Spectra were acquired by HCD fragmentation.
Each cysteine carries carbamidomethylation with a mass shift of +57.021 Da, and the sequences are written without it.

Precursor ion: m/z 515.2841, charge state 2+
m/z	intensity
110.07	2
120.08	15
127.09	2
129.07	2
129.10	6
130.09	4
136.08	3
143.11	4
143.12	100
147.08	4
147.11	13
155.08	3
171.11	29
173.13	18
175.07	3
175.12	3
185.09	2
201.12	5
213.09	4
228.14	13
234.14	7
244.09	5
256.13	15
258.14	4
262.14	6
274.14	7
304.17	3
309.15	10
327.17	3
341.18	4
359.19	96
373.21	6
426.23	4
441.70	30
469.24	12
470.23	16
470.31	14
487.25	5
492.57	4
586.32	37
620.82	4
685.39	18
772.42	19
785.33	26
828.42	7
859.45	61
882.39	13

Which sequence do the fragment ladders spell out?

The precursor at m/z 515.2841 with charge 2+ has a neutral mass of 1028.554 Da.

y ions read from the C-terminal end; the starting point is water plus a proton (19.018):
y1 147.11: +128.09 = K
y2 262.14: +115.03 = D
y3 359.19: +97.05 = P
y4 487.25: +128.06 = Q
y5 586.32: +99.07 = V
y6 685.39: +99.07 = V
y7 772.42: +87.03 = S
y8 859.45: +87.03 = S
End of the y ladder to MH+: 170.11 = a gap that may be A + V, or G + L/I (this step gives no order)

The b-ion series, read from the N-terminus, with a start of 1.007 (one proton):
b2 171.11: +170.10 = a gap that may be A + V, or G + L/I (this step gives no order)
b3 258.14: +87.03 = S

What the steps support is (170.10 Da)SSVVQPDK; they leave the rest open.

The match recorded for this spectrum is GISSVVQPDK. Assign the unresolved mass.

170.10 Da is GI, whose residues add up to 170.106.
Total: 1028.550 Da calculated, 1028.554 Da from the precursor.

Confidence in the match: 99%
What each peak is: 143.12 -> a2, 359.19 -> y3, 859.45 -> y8, 586.32 -> y5, 171.11 -> b2, 772.42 -> y7, 685.39 -> y6, 173.13 -> internal IS-CO, 470.23 -> y4-NH3, 256.13 -> internal SSV-H2O, 147.11 -> y1, 228.14 -> internal VQ, 469.24 -> y4-H2O, 274.14 -> internal SSV, 129.10 -> y1-H2O, 373.21 -> internal SSVV, 262.14 -> y2, 487.25 -> y4, 201.12 -> internal IS, 130.09 -> y1-NH3, 341.18 -> y3-H2O, 426.23 -> b5-H2O, 213.09 -> internal PD, 258.14 -> b3, 147.08 -> internal SS-CO, 327.17 -> b4-H2O, 175.07 -> internal SS, 185.09 -> internal PD-CO